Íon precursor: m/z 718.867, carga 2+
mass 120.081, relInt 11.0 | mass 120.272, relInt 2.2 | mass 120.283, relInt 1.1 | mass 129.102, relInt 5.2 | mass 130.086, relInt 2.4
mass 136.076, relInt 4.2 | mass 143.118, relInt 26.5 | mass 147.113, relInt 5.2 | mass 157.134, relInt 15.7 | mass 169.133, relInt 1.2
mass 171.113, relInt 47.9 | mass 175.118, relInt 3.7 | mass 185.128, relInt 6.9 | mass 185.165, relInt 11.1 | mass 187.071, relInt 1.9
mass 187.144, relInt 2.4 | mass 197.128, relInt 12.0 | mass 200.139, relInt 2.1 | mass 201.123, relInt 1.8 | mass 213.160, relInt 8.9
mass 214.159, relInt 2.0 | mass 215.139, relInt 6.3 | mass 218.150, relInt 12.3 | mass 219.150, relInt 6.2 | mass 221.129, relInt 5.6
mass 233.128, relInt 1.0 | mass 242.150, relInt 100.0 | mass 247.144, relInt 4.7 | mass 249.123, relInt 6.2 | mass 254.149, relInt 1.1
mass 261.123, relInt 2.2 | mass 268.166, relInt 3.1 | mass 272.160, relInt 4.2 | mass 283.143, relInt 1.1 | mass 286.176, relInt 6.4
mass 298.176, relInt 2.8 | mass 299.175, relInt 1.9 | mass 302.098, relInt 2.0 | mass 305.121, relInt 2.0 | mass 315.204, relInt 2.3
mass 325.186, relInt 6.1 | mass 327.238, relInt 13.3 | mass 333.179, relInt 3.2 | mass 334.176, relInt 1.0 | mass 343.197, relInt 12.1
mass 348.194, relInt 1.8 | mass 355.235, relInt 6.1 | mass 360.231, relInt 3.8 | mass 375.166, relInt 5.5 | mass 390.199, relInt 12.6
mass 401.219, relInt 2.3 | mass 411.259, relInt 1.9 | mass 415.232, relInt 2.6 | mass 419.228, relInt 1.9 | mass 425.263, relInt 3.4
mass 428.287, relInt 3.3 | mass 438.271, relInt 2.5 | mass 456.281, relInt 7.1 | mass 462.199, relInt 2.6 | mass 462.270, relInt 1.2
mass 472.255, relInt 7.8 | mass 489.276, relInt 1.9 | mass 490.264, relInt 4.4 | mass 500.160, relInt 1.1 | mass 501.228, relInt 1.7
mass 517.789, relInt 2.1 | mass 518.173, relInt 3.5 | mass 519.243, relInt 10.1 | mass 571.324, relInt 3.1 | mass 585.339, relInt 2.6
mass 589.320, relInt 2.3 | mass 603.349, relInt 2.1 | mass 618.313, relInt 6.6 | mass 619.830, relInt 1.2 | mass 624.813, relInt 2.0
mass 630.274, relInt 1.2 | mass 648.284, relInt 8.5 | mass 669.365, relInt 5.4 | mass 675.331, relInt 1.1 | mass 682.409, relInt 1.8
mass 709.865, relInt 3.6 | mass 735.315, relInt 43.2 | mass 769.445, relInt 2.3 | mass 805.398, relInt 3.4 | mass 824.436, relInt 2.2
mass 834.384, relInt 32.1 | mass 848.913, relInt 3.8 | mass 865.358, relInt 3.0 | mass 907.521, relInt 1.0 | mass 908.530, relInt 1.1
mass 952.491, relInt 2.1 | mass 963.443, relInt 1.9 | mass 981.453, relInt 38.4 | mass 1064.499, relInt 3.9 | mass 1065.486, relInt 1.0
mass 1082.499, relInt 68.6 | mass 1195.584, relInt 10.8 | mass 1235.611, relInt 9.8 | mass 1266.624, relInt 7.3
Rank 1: GLAITFVSEEGDAK (very high, 99%)
Modified residues: none
Calculated mass: 1435.7195 Da
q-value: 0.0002
Source protein: RNA helicase (PSYICH_LOCUS13368, A0A9P0D8Z1)
Organism: Psylliodes chrysocephalus
Neutral mass: 1435.719 Da
Residues the ladder does not order: G1-L2
Annotation: 147.113 is y1, 218.150 is y2, 333.179 is y3, 390.199 is y4, 519.243 is y5, 648.284 is y6, 735.315 is y7, 834.384 is y8, 981.453 is y9, 1082.499 is y10, 1195.584 is y11, 1266.624 is y12, 171.113 is b2, 242.150 is b3, 355.235 is b4, 456.281 is b5, 603.349 is b6, 129.102 is y1-H2O, 130.086 is y1-NH3, 200.139 is y2-H2O, 201.123 is y2-NH3, 501.228 is y5-H2O, 630.274 is y6-H2O, 963.443 is y9-H2O, 1064.499 is y10-H2O, 624.813 is y12-H2O++, 438.271 is b5-H2O, 585.339 is b6-H2O, 143.118 is a2, 327.238 is a4, 428.287 is a5, 709.865 is precursor-H2O++, 157.134 is internal-LA-CO, 185.128 is internal-LA, 187.071 is internal-EG, 187.144 is internal-IT-CO, 197.128 is internal-IT-H2O, 215.139 is internal-IT, 219.150 is internal-FV-CO, 221.129 is internal-TF-CO, 247.144 is internal-FV, 249.123 is internal-TF, 268.166 is internal-AIT-H2O, 286.176 is internal-AIT, 302.098 is internal-EGD, 334.176 is internal-FVS, 348.194 is internal-TFV, 120.081 is imm F

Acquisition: The sample was sourced from Psylliodes chrysocephalus. Sample conditions: material: whole body, adult females (pool of 4). Proteolysis was carried out with trypsin. The peptide ions were fragmented by HCD; the mass spectrometer was Q Exactive.